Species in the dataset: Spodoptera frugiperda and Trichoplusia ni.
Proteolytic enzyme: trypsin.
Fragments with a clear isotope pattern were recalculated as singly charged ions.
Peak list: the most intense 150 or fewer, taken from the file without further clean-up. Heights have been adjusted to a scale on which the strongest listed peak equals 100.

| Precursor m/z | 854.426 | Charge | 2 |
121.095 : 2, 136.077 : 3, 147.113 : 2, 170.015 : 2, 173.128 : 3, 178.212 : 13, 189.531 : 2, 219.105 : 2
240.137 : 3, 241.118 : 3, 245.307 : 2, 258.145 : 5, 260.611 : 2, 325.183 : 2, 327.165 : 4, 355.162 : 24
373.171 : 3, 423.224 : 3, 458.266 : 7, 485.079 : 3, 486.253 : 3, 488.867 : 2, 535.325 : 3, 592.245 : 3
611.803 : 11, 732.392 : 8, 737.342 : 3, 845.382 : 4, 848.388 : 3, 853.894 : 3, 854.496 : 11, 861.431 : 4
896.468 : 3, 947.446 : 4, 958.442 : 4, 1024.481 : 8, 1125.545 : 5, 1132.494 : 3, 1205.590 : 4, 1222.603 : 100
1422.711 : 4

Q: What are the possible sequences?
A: N[+0.9840]GISLPTYETQQVEK
Confidence: 95%

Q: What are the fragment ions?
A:
147.113,y1 +K
732.392,y6
861.431,y7 +E
1024.481,y8 +Y
1125.545,y9 +T
1222.603,y10 +P
611.803,y10 2+
1422.711,y12 +SL
373.171,b4
486.253,b5 +L
1205.590,b11
355.162,b4-H2O
958.442,b9-H2O
258.145,a3
136.077,immonium Y

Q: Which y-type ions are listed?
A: y1, y6, y7, y8, y9, y10 and y12.

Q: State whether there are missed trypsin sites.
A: None.

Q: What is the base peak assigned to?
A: What appears at m/z 1222.603 is y10, namely the last 10 residues (PTYETQQVEK), charge 1+.